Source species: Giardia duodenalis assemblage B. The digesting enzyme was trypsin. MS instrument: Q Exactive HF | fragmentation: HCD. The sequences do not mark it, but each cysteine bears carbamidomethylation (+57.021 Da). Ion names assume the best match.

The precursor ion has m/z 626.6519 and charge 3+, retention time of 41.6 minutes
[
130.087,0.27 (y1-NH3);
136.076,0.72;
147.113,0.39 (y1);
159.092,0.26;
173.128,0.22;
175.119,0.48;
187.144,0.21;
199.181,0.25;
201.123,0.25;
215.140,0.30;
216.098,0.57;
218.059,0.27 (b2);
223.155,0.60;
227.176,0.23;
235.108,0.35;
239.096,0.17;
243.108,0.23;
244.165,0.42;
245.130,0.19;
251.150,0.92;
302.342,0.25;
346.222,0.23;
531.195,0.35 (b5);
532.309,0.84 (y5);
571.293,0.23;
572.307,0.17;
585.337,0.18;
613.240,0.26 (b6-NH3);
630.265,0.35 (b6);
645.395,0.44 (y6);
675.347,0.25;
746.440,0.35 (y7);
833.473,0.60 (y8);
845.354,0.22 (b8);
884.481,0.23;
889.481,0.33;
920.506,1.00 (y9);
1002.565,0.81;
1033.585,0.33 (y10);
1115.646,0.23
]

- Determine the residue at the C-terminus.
  K = lysine.

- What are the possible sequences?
  1. GCNQAVSQLSSTIGNTLK | very strong
Another precursor seems to contribute: HLLTISALCPK (2+), giving 244.165 -> y2; 251.150 -> b2; 675.347 -> y6; 889.481 -> y8; 1002.565 -> y9; 1115.646 -> y10